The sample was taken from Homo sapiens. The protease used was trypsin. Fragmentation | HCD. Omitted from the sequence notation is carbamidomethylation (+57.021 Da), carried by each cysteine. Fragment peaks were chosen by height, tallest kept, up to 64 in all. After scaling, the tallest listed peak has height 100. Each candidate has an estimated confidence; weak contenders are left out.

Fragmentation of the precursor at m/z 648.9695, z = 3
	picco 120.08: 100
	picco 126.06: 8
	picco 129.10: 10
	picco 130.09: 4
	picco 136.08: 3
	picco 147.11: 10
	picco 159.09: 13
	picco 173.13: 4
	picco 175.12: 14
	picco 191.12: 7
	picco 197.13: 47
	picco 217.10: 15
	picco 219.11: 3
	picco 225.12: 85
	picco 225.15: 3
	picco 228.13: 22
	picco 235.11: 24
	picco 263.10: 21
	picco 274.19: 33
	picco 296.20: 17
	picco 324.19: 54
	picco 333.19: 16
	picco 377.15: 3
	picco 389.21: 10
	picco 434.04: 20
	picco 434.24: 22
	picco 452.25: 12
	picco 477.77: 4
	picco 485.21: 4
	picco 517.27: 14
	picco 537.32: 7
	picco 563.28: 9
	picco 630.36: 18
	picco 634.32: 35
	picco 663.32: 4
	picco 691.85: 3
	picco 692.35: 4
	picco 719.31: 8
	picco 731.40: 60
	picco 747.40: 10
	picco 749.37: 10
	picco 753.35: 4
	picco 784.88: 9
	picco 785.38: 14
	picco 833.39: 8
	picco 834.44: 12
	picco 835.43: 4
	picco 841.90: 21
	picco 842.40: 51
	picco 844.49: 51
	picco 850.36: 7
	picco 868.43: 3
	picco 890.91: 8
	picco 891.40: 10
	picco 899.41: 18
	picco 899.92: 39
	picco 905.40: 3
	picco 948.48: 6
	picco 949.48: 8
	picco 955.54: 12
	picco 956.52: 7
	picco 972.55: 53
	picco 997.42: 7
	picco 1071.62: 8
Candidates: {"FDNADRMFNSIAETWK": "99%"}
PTMs: none; Elemental formula: C86H125N23O27S; Theoretical neutral mass: 1943.8836 Da; Explained intensity: 36%; Taxon: Homo sapiens; Precursor neutral mass: 1943.887 Da; Order not shown by the fragments: none
Ions assigned:
immonium F	120.08
y1-H2O	129.10
y1-NH3	130.09
y1	147.11
immonium W	159.09
a2	235.11
b2	263.10
y2	333.19
b3	377.15
y3	434.24
y4	563.28
y5	634.32
y11^2	691.85
y11^2 isotope	692.35
b6	719.31
y6	747.40
y12^2	749.37
y13^2	784.88
y13^2 isotope	785.38
y14-NH3^2	833.39
y7	834.44
y14^2	841.90
b7	850.36
y15^2	899.41
y8	948.48
b8	997.42